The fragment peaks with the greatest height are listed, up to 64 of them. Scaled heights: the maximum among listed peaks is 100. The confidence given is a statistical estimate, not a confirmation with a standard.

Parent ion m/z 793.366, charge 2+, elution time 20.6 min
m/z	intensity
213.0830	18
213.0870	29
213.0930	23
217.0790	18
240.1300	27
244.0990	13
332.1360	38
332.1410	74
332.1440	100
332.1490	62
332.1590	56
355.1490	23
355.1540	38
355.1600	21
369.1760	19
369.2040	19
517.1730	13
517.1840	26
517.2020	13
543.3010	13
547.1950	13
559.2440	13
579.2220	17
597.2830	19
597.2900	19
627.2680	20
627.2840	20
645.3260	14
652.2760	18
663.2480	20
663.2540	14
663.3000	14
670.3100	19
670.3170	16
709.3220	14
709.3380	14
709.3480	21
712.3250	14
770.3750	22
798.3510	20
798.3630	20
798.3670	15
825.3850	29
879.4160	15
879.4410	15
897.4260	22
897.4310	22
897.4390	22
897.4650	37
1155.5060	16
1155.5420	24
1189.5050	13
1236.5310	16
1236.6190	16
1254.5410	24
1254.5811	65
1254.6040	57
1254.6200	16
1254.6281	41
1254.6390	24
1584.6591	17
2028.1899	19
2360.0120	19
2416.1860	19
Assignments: y2-H2O 217.0790, y3 332.1440, b6 597.2900, b7 712.3250, b8 825.3850, b11 1155.5060, b12-H2O 1236.5310, b12 1254.5811
Peptide candidates:
#1 EEVPAADLSDQVPDT 0.90
Elemental formula: C66H104N16O29 | Calculated monoisotopic mass: 1584.7155 Da | Matched intensity: 18% | Bond coverage: 5 of 14 | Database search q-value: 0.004 | Measured neutral mass: 1584.717 Da

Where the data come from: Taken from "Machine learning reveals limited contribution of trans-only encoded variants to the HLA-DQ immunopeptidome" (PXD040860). Biological source: Homo sapiens. HLA-DQ affinity purification with SPVL3 antibody from cell pellets, acid elution, offline C18 RP-HPLC fractionation at pH 2 (2-min fractions), with iRT peptides added; nanoLC C18 gradient, TripleTOF 5600, positive mode IDA with CID. Experimental condition: run type: fraction series; strain: IHW09023; material: HLA-homozygous B lymphoblastoid cells; medium: RPMI with 15% fetal bovine serum and sodium pyruvate; extract: HLA-DQ-bound peptides (SPVL3 antibody affinity eluate); fraction: RP-HPLC fraction 19. The analysis was done without digesting the sample with a protease. Tandem mass spectra were obtained on TripleTOF 5600.